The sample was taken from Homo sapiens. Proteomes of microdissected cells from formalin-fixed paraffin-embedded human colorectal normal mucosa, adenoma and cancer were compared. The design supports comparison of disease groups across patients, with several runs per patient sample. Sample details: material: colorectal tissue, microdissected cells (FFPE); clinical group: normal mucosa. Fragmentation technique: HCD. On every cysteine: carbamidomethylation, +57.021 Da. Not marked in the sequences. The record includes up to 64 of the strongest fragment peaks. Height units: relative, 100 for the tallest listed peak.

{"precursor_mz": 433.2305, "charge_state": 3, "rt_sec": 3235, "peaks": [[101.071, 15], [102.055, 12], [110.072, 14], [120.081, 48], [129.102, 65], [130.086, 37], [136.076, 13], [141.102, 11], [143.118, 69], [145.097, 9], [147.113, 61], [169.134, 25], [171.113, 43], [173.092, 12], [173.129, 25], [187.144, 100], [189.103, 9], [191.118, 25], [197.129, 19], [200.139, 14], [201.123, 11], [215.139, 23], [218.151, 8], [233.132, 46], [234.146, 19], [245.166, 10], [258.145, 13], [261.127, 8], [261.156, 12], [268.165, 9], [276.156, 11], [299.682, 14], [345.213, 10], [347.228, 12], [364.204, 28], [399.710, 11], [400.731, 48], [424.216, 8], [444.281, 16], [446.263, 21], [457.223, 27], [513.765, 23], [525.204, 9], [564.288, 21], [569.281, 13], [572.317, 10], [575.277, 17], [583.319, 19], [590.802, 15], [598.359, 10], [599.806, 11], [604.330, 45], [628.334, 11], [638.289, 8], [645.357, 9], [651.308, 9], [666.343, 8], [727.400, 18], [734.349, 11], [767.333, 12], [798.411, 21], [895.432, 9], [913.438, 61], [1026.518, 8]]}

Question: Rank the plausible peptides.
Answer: {"VATIDSQHGIEK": "99%"}

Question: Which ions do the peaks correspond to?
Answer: y1 = 147.11 | y2 = 276.16 | y4 = 446.26 | y5 = 583.32 | y7 = 798.41 | y7++ = 399.71 | y8 = 913.44 | y8++ = 457.22 | y9 = 1026.52 | y9++ = 513.77 | y10++ = 564.29 | y11++ = 599.81 | b2 = 171.11 | y1-H2O = 129.10 | y1-NH3 = 130.09 | y2-H2O = 258.15 | y8-H2O = 895.43 | y11-H2O++ = 590.80 | a2 = 143.12 | immonium Q = 101.07 | immonium E = 102.06 | immonium H = 110.07